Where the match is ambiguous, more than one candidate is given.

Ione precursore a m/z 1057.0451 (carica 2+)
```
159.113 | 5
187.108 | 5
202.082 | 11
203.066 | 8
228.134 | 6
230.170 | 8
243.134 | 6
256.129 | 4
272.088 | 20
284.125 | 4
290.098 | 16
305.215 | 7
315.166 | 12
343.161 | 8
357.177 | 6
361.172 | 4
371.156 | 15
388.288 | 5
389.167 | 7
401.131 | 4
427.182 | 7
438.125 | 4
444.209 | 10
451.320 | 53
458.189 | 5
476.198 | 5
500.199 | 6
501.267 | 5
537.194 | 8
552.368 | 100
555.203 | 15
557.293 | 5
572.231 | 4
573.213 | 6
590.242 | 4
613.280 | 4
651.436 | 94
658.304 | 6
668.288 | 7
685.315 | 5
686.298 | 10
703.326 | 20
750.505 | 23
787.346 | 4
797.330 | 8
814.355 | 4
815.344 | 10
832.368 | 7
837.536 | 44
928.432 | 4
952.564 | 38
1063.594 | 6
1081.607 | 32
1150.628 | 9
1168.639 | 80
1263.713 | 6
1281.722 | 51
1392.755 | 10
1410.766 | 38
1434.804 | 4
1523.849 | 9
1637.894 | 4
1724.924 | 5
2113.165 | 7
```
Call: SDSVSNLELSEDSVVTK(+304.21)
Reliability: very strong
Also possible: -
PTMs: a TMTpro tag on K17
Molecular formula: C82[13C]7H150N20[15N]2O36
Share of listed intensity explained: 87%
Bond coverage: 15 of 16
Peak identities:
* 451.320 = y1
* 552.368 = y2
* 651.436 = y3
* 750.505 = y4
* 837.536 = y5
* 952.564 = y6
* 1081.607 = y7
* 1168.639 = y8
* 1281.722 = y9
* 1410.766 = y10
* 1523.849 = y11
* 1637.894 = y12
* 1724.924 = y13
* 203.066 = b2
* 290.098 = b3
* 389.167 = b4
* 476.198 = b5
* 590.242 = b6
* 703.326 = b7
* 832.368 = b8
* 1063.594 = y7-18
* 1150.628 = y8-18
* 1263.713 = y9-18
* 1392.755 = y10-18
* 272.088 = b3-18
* 371.156 = b4-18
* 458.189 = b5-18
* 572.231 = b6-18
* 573.213 = b6-17
* 685.315 = b7-18
* 686.298 = b7-17
* 814.355 = b8-18
* 815.344 = b8-17
* 928.432 = b9-17
* 361.172 = a4
* 159.113 = int. SV-28
* 187.108 = int. SV
* 202.082 = int. SN
* 228.134 = int. NL
* 243.134 = int. LE
* 315.166 = int. SNL
* 357.177 = int. NLE
* 444.209 = int. SNLE
* 305.215 = tag ion

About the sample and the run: Origin (species): Rattus norvegicus. Sample conditions: material: hippocampus; time: young adult (8 weeks old at start); tmt mix: ethanol gavage and water gavage rats; fraction: 6. Cleavage enzyme: trypsin. Mass spectrometer: Q Exactive HF.